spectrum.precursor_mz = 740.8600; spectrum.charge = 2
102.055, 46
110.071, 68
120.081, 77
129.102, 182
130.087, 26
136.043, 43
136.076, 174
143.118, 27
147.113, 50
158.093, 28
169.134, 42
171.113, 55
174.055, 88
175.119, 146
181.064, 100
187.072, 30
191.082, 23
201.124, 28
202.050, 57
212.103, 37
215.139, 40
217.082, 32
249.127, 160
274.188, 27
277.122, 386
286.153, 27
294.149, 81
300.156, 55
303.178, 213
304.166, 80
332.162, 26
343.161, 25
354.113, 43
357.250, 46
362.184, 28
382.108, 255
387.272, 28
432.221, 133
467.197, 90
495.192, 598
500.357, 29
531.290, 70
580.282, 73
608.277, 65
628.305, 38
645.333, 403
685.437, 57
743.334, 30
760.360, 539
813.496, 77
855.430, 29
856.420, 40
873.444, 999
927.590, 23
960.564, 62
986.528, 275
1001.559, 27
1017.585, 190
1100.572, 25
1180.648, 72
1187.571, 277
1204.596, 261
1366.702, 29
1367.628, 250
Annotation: nothing assigned
Best candidate: unassigned
Precursor neutral mass: 1479.705 Da

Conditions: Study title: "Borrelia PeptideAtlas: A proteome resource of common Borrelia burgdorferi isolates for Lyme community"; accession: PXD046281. Sample from Borreliella burgdorferi.